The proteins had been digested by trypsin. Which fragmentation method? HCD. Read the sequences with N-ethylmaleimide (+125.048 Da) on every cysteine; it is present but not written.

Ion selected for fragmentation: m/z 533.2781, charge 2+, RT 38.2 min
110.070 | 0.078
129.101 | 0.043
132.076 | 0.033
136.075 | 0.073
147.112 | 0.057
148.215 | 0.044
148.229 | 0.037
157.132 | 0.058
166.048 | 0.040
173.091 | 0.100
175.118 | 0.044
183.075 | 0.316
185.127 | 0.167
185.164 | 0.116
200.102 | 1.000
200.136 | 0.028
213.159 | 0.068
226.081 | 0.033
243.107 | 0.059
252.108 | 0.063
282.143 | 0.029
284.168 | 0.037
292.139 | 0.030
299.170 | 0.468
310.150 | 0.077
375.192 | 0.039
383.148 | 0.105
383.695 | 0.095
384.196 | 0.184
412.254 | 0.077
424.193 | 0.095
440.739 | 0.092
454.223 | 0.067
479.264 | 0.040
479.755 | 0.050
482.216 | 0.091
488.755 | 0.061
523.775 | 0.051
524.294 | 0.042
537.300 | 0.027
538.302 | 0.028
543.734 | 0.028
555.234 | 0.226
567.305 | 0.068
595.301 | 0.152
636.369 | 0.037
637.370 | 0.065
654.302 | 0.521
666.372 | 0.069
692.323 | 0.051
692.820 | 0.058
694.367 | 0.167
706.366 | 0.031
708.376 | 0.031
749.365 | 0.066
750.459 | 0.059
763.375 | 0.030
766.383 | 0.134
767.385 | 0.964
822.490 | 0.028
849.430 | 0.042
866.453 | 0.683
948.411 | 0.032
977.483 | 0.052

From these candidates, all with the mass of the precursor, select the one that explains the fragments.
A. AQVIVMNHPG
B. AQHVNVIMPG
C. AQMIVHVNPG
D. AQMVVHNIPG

Option A. For the b and y ions, the match counts are 11 for A, 3 for B, 3 for C and 3 for D.

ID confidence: near certain, 99%
Explained peaks:
ion	m/z
b2	200.10
y7	767.39
y8	866.45
y6	654.30
b3	299.17
b2-NH3	183.08
y5	555.23
y7++	384.20
internal VI-CO	185.16
internal MNH	383.15
y2	173.09
y4	424.19
internal VMNH	482.22
Imm-H	110.07
y3	310.15
b4	412.25
internal VI	213.16
internal NH	252.11
y9-NH3	977.48
y8-NH3	849.43
y3-H2O	292.14
b3-NH3	282.14